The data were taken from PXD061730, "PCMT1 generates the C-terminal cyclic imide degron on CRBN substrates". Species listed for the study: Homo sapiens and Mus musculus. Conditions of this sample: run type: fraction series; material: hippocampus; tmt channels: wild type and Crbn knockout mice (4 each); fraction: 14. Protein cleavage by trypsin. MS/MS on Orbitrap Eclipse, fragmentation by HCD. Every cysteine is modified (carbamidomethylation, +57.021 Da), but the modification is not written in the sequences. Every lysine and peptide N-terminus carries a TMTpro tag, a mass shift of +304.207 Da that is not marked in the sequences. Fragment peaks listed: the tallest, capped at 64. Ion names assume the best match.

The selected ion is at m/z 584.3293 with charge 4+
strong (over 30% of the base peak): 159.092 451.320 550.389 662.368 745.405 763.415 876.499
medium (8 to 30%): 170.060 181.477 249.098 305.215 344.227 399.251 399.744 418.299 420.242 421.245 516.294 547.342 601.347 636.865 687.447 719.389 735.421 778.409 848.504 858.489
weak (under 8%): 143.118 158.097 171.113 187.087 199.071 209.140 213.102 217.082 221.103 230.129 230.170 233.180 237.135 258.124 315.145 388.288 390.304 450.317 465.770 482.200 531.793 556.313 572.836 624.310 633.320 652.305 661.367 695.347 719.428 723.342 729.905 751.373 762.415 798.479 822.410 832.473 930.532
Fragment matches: y1 +K at 451.320, y2 +V at 550.389, y3 +H at 687.447, y3 2+ at 344.227, y5 +DQ at 930.532, y5 2+ at 465.770, y6 2+ +T at 516.294, y7 2+ +L at 572.836, y8 2+ +G at 601.347, y9 2+ +A at 636.865, y10 2+ +W at 729.905, b1 +L at 418.299, b2 +E at 547.342, b3 +D at 662.368, b4 +T at 763.415, b5 +L at 876.499, y4-NH3 at 798.479, y4-NH3 2+ at 399.744, b4-H2O at 745.405, b5-H2O at 858.489, a1 at 390.304, a4 at 735.421, a5 at 848.504, internal GL-CO at 143.118, internal GL at 171.113, internal DT-H2O at 199.071, internal HV-CO at 209.140, internal DT at 217.082, internal WA-CO at 230.129, internal HV at 237.135, internal WA at 258.124, internal WAG at 315.145, internal TDQH at 482.200, W immonium at 159.092, cleaved tag at 305.215
Candidate: LEDTLWAGLTDQHVK [very strong, 99%]
PTMs: only the fixed ones
Chemical formula: C93[13C]14H170N22[15N]4O31
Theoretical neutral mass: 2333.2876 Da
Precursor mass error: +0.2 ppm
Share of listed intensity explained: 79%
Backbone bonds with an ion: 13 of 14
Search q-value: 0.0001
Protein match: 3-ketoacyl-CoA thiolase, mitochondrial (Acaa2, Q8BWT1)
Taxon: Mus musculus
Order not shown by the fragments: D11-Q12